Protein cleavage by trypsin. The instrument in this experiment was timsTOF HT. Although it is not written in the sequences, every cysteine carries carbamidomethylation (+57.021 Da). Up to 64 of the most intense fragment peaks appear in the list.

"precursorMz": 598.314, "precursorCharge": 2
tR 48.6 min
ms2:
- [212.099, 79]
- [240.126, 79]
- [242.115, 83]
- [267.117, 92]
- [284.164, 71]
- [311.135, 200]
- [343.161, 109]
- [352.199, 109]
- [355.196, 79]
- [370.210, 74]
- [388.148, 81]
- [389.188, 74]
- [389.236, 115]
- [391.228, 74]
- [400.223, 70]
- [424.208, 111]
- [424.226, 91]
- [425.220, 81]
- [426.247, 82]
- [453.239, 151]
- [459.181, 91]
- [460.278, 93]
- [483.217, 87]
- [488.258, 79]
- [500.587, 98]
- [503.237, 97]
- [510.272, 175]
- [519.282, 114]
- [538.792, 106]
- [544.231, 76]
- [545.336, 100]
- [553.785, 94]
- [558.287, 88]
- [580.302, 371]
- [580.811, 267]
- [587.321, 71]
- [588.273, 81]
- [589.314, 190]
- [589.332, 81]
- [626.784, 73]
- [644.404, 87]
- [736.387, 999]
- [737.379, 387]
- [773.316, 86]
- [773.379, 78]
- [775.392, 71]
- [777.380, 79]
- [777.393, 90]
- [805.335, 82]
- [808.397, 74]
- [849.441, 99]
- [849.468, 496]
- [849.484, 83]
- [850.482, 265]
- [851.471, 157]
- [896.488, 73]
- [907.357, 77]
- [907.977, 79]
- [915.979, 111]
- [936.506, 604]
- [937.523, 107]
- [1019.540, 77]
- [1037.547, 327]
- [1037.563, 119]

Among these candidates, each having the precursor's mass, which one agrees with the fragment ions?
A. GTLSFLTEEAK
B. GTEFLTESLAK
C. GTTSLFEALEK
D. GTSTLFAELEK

Choose C, GTTSLFEALEK.

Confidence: almost certain, 99%
Identified fragments:
736.387,y6
936.506,y8
849.468,y7
1037.547,y9
589.314,y5
510.272,y9-18^2
389.236,y3
519.282,y9^2
460.278,y4
242.115,b3-18
1019.540,y9-18